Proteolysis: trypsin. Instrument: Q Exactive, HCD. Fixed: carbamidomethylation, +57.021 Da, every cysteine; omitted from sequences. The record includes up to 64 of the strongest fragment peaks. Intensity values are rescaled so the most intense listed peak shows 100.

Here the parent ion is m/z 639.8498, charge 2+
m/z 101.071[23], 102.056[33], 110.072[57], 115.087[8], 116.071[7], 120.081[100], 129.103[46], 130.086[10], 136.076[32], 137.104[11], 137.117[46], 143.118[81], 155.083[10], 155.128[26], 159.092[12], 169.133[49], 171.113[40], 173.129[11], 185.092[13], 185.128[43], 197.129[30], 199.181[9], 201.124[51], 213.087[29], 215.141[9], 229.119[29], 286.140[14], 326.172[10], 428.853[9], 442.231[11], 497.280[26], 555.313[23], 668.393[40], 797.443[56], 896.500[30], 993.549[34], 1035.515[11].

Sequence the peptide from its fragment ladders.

Precursor m/z = 639.8498, charge = 2+, neutral mass = 1277.685 Da.

y series read C-terminus first; origin at water plus a proton (19.018):
y1 185.128: +166.110 = R(+10.01)
y3 442.231: +257.103 = a gap, perhaps A + W, or C(+57.02) + P, or E + Q
y4 555.313: +113.082 = L/I
y5 668.393: +113.080 = L/I
y6 797.443: +129.050 = E
y7 896.500: +99.057 = V
y8 993.549: +97.049 = P
Interval from the last y ion to the full peptide (MH+): 285.14 = a gap, perhaps E + R, or V + W

b series (read from the N-terminus; start 1.007, a proton):
b2 171.113: +170.106 = a gap, perhaps A + V, or G + L/I
b3 286.140: +115.027 = D

From these steps alone: [170.106 Da]DPVELL[257.103 Da]R[Label:13C(6)15N(4)]. L stands for leucine or isoleucine, which have the same mass.

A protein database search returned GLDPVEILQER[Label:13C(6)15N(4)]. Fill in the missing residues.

- GL: calculated 170.106, observed 170.106
- QE: calculated 257.101, observed 257.103
Total: 1277.685 Da calculated, 1277.685 Da from the precursor.

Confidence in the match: confident
Annotation: 185.128 (y1) | 442.231 (y3) | 555.313 (y4) | 668.393 (y5) | 797.443 (y6) | 896.500 (y7) | 993.549 (y8) | 497.280 (y8 2+) | 171.113 (b2) | 286.140 (b3) | 143.118 (a2) | 326.172 (int(LDP)) | 101.071 (imm. Q) | 102.056 (imm. E)